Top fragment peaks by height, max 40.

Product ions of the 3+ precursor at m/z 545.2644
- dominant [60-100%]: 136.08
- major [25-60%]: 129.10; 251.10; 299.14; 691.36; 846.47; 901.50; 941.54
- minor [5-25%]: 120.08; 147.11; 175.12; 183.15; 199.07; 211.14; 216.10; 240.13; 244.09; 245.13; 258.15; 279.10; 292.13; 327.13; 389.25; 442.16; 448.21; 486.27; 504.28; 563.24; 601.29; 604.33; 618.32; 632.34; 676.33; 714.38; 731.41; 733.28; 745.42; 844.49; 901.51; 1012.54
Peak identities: y1+ +K = 147.11, y5+ = 604.33, y6+ +S = 691.36, y8+ +PL = 901.50, b2+ +YY = 327.13, b3+ +D = 442.16, b5+ +YQ = 733.28, y1-H2O+ = 129.10, y2-H2O+ = 258.15, y9-NH3+ = 1012.54, a2+ = 299.14, int(PL-CO) = 183.15, int(PL) = 211.14, int(YD-CO) = 251.10, int(YD) = 279.10, int(YQ) = 292.13, imm Y = 136.08
Candidate peptides:
1. YYDYQPLSAEKEK (99%)
Intensity explained: 56%
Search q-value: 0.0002
Precursor neutral mass: 1632.771 Da
Cleavage: one end was not made by the enzyme

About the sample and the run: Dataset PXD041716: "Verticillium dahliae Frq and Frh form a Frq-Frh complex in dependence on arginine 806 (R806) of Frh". The sample is from Verticillium dahliae JR2. Recorded for this sample: strain: JR2; material: mycelium; medium: simulated xylem medium; time: 2 days; extract: GFP pull-down eluate. Digestion of the proteins employed trypsin. MS used: Q Exactive HF. Where isotope peaks gave a fragment's charge, it was converted to its singly charged m/z.